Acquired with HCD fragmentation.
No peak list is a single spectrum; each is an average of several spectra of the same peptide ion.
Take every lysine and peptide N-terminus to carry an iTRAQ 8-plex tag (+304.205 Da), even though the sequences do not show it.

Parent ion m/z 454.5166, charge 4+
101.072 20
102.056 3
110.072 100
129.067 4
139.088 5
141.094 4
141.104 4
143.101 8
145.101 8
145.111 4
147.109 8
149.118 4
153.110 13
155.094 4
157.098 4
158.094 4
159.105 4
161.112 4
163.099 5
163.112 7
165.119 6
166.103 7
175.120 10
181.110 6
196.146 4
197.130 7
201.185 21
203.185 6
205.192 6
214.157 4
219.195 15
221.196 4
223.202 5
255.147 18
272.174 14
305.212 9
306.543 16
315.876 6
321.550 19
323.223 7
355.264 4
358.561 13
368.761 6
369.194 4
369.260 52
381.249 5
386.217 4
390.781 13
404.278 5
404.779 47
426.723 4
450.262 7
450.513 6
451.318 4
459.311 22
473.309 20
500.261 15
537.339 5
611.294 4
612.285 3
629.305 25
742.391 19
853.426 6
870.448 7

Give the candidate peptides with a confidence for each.
  KAHQIENNPR: almost certain

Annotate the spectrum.
- imm(Q), 101.072
- imm(E), 102.056
- imm(H), 110.072
- y(1)-NH3, 158.094
- y(1), 175.120
- y(2)-NH3, 255.147
- y(2), 272.174
- tag ion, 305.212
- b(3)+++, 315.876
- b(4)+++, 358.561
- y(3)-NH3, 369.194
- b(1)++, 369.260
- y(3), 386.217
- b(2)++, 404.779
- y(7)-H2O++, 426.723
- parent-NH3++++, 450.262
- parent-NH3++++ 13C, 450.513
- b(3)++, 473.309
- y(4), 500.261
- b(4)++, 537.339
- y(5)-H2O, 611.294
- y(5)-NH3, 612.285
- y(5), 629.305
- y(6), 742.391
- y(7)-NH3, 853.426
- y(7), 870.448

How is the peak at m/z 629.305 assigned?
The signal at m/z 629.305 is annotated y(5): the last 5 residues (ENNPR), charge 1+.

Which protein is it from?
Pyridoxine/pyridoxamine 5'-phosphate oxidase (pdxH, P0AFI7), residues 89 to 98.